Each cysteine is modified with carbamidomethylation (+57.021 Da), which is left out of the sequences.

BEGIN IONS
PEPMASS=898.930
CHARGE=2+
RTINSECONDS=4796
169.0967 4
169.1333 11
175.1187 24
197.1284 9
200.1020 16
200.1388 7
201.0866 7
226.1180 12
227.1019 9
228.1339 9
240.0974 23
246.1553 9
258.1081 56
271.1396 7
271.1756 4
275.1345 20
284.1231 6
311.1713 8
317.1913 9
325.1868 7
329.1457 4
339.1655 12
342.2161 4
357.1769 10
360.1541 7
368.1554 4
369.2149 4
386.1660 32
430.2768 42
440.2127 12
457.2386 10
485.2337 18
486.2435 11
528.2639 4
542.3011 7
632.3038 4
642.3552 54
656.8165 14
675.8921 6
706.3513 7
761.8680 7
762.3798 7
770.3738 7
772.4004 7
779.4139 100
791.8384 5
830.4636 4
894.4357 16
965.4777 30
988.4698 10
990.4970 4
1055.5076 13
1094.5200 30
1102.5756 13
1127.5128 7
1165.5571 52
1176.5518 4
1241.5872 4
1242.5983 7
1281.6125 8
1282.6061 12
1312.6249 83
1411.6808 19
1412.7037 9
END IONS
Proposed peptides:
#1 GAEQVFAEADHPDLAAR [0.99]
Modified residues: none
Molecular formula: C77H117N23O27
Calculated monoisotopic mass: 1795.8489 Da
Backbone bonds with an ion: 13 of 16
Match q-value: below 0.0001
Measured neutral mass: 1795.845 Da
Residues the ladder does not order: G1-E3, P12-D13
Fragment matches: {"y_1": 175.12, "int QV-CO": 200.14, "int AE": 201.09, "int QV": 228.13, "b_3-H2O": 240.10, "y_2": 246.16, "b_3": 258.11, "y_3": 317.19, "int AEQ": 329.15, "int EQV-H2O": 339.17, "int EQV": 357.18, "b_4-H2O": 368.16, "b_4": 386.17, "y_4": 430.28, "a_5": 457.24, "b_5": 485.23, "b_6": 632.30, "y_6": 642.36, "y_12++": 656.82, "y_13++": 706.35, "y_14-NH3++": 761.87, "y_14++": 770.37, "y_7": 779.41, "y_8": 894.44, "y_9": 965.48, "y_10": 1094.52, "y_11": 1165.56, "y_12": 1312.62, "y_13": 1411.68}

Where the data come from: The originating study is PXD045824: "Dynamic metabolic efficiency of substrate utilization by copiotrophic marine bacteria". Species in the dataset: Alteromonas macleodii and Ruegeria pomeroyi DSS-3. The sample: strain: DSS-3; material: cells; medium: acetate. Enzymatic digestion was performed using trypsin. Data acquired on Orbitrap Fusion.